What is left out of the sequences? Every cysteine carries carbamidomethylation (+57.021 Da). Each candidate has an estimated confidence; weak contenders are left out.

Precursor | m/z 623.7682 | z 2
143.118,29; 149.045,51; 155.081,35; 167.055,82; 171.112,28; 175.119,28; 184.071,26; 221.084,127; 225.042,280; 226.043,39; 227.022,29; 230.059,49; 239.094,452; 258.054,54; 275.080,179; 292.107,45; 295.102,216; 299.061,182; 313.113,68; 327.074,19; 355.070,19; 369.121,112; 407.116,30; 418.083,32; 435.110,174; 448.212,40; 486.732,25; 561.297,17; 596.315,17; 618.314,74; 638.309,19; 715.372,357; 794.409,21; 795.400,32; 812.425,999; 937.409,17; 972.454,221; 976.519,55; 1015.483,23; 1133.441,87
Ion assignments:
175.119: y1 +R
448.212: y4 +SGE
561.297: y5 +L
618.314: y6 +G
715.372: y7 +P
812.425: y8 +P
972.454: y9 +C
486.732: y9²⁺
275.080: b2 +CN
435.110: b3 +C
794.409: y8-H2O
795.400: y8-NH3
258.054: b2-NH3
418.083: b3-NH3
407.116: a3
143.118: int. GL-CO
155.081: int. PG
171.112: int. GL
Assignment: CNCPPGLSGER
Conf.: firm, 99%
Lower-ranked matches: none found
PTMs: only the fixed ones; Calculated mass: 1245.5230 Da; Precursor error: -1.0 ppm; Bonds covered: 7 of 10; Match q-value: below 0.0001; Species: Homo sapiens; Neutral mass: 1245.522 Da

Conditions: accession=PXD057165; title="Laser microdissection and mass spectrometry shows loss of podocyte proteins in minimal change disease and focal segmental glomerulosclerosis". The sample under study is from Homo sapiens. Experimental condition: material: kidney glomeruli (laser-microdissected, FFPE biopsy); clinical group: membranous nephropathy. enzyme=trypsin. Instrument: Q Exactive.